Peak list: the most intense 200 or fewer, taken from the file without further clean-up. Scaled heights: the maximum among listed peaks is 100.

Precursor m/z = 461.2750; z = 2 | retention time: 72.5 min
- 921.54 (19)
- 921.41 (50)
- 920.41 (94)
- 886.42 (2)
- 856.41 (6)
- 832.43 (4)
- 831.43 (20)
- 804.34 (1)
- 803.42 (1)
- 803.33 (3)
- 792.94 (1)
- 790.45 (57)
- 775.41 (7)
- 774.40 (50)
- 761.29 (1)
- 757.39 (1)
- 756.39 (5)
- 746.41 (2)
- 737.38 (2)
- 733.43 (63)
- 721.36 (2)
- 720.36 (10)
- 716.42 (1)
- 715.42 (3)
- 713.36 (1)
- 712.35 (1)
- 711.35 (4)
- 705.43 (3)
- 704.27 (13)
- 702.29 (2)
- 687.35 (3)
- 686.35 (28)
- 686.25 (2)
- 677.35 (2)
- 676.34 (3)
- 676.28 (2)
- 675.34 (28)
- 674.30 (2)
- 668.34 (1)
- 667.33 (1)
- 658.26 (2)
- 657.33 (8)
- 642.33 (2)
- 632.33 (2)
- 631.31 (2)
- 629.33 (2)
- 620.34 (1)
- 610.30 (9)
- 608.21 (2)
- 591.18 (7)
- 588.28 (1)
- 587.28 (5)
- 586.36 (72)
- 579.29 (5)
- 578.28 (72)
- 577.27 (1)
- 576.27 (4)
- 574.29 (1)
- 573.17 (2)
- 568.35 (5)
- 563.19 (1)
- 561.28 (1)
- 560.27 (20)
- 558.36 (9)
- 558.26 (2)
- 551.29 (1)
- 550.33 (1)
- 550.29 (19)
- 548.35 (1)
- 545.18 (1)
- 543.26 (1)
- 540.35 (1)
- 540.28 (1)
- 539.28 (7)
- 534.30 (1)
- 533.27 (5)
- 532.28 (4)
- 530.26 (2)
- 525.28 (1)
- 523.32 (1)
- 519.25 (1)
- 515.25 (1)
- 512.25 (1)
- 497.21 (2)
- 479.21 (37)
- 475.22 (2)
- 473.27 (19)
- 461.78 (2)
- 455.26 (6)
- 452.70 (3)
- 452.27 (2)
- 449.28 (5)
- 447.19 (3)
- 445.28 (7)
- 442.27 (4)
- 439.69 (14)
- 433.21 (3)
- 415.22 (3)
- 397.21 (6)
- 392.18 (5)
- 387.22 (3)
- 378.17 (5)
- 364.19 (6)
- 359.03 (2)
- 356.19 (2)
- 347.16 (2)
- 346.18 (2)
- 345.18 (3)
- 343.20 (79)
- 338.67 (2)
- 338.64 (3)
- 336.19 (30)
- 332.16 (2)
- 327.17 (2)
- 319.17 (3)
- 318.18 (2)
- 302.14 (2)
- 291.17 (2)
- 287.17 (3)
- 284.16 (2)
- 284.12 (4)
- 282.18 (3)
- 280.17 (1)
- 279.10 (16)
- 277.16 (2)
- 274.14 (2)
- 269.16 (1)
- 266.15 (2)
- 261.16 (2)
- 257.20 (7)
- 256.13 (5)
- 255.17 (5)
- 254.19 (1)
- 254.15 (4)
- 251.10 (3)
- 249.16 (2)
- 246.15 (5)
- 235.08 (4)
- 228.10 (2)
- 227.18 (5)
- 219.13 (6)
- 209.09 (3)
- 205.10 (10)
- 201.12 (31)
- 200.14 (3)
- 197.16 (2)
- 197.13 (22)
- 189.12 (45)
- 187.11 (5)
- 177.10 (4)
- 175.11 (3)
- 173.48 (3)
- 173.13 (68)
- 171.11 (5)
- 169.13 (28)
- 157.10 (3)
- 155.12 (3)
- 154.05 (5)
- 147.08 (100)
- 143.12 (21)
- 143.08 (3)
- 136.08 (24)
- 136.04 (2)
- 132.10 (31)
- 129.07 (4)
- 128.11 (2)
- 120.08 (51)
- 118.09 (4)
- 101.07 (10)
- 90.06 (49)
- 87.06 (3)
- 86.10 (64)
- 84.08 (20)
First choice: KASSVIFGL
Confidence in the match: firm, 99%
Other candidates: nothing close
Precursor error: +2.5 ppm | Intensity explained: 30% | Cleavages seen: 7 of 8 | Protein's organism: Homo sapiens
Assignments: 84.08 (imm K-NH3) | 86.10 (imm L/I) | 120.08 (imm F) | 132.10 (y1+) | 171.11 (y2-H2O+) | 189.12 (y2+) | 200.14 (b2+) | 256.13 (SSV-H2O internal) | 269.16 (b3-H2O+) | 274.14 (SSV internal) | 287.17 (b3+) | 318.18 (y3-H2O+) | 336.19 (y3+) | 345.18 (ASSV internal) | 356.19 (b4-H2O+) | 387.22 (SSVI internal) | 445.28 (a5+) | 449.28 (y4+) | 452.27 (prec-H2O++) | 455.26 (b5-H2O+) | 473.27 (b5+) | 548.35 (y5+) | 558.36 (a6+) | 568.35 (b6-H2O+) | 586.36 (b6+) | 705.43 (a7+) | 715.42 (b7-H2O+) | 716.42 (b7-H2O+ iso1) | 733.43 (b7+) | 790.45 (b8+) | 921.54 (prec+)

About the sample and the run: This sample is of Homo sapiens origin. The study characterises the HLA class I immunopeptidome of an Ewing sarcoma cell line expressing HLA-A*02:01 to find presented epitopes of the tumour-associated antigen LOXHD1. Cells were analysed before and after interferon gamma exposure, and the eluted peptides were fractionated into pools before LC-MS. Experimental condition: run type: fraction series; strain: SK-N-MC expressing HLA-A*02:01; material: cells; health: Ewing sarcoma; treatment: untreated; extract: HLA class I peptides (bb7.2 immunoprecipitation); fraction: 8. No digest: the peptides were measured without adding a protease. These spectra were measured on Orbitrap Fusion.